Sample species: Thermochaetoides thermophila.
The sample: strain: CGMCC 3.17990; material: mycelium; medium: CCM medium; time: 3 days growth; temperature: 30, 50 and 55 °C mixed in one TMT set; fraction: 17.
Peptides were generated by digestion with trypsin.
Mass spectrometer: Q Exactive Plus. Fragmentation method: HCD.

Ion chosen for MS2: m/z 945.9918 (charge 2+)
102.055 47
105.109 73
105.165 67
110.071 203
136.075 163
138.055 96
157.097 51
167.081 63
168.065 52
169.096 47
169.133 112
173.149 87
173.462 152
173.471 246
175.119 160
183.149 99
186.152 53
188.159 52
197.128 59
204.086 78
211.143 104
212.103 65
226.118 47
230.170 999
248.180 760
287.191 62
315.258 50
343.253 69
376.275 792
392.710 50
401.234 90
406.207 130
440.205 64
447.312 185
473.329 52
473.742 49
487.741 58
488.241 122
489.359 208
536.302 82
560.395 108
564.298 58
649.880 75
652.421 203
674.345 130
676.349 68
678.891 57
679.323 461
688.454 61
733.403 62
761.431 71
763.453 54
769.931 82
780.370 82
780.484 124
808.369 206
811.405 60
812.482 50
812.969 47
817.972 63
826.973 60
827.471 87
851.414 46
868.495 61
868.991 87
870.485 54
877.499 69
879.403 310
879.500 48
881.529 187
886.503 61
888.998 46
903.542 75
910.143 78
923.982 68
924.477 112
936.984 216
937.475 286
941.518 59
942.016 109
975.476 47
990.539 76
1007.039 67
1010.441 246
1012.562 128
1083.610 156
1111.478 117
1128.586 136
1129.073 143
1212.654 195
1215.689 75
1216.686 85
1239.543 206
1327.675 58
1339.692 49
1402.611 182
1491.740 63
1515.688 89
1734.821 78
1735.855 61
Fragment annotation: 376.275: y1, 489.359: y2, 652.421: y3, 780.484: y4, 881.529: y5, 1012.562: y6, 1083.610: y7, 1212.654: y8, 1327.675: y9, 287.191: b1, 401.234: b2, 564.298: b3, 679.323: b4, 808.369: b5, 879.403: b6, 1010.441: b7, 1111.478: b8, 1239.543: b9, 1402.611: b10, 1515.688: b11, 763.453: y4-NH3, 536.302: a3, 780.370: a5, 936.984: p-H2O++, 937.475: p-NH3++, 102.055: imm. E, 136.075: imm. Y, 230.170: whole tag
Likeliest peptide: [+229.1629]-GNYDEAMTQYIK[+229.1629] - 90%
PTMs: a TMT 6/10/11-plex tag on the N-terminus and a TMT 6/10/11-plex tag on K12
Chemical formula: C78[13C]8H133N17[15N]2O26S
Monoisotopic mass: 1889.9599 Da
Error: +4.8 ppm
Matched intensity: 48%
Cleavages seen: 11 of 11
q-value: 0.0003
Protein match: E3 ubiquitin-protein ligase PEP5 (CTHT_0015500, G0S204)
Order not shown by the fragments: none